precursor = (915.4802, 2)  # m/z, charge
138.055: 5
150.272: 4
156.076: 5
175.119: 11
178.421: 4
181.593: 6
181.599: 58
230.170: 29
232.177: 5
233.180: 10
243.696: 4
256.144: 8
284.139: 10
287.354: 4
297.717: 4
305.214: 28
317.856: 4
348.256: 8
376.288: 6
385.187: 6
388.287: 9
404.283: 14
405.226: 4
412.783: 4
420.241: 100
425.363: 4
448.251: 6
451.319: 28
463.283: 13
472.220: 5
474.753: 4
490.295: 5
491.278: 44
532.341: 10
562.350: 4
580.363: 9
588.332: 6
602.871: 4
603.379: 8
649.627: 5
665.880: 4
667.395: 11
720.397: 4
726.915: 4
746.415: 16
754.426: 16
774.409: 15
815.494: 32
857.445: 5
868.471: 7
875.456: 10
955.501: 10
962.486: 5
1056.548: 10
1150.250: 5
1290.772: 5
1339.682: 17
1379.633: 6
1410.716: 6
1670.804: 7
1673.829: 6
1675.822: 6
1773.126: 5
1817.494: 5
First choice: (tmtpro)-DAPWTSNSSEK(tmtpro) 99%
Modifications: a TMTpro tag on the N-terminus and a TMTpro tag on K11 | Calculated monoisotopic mass: 1828.9452 Da | Precursor mass error: +0.3 ppm | Protein: Vigilin (Hdlbp, Q8VDJ3) | Residues: 1230-1240 | Residues the ladder does not order: none
Fragment assignments: PW-CO internal 256.144; PW internal 284.139; intact tag 305.214; PWT internal 385.187; b1 420.241; y1 451.319; a2 463.283; PWTS internal 472.220; b2 491.278; y2-H2O 562.350; y2 580.363; b3 588.332; y3 667.395; a4 746.415; y4 754.426; b4 774.409; b5-H2O 857.445; y5 868.471; b5 875.456; y6 955.501; b6 962.486; y7 1056.548; y9 1339.682; b10 1379.633; y10 1410.716

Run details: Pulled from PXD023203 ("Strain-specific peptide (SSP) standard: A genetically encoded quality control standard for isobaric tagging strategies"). Species sampled: Mus musculus. Sample details: material: liver; mixed channels: liver from 8 mouse strains (129S1/SvImJ, A/J, C57BL/6J, CAST/EiJ, NOD/ShiLtJ, NZO/HlLtJ, PWK/PhJ, WSB/EiJ). Digestion of the proteins employed trypsin. Fragmentation by HCD; spectra measured on Orbitrap Eclipse.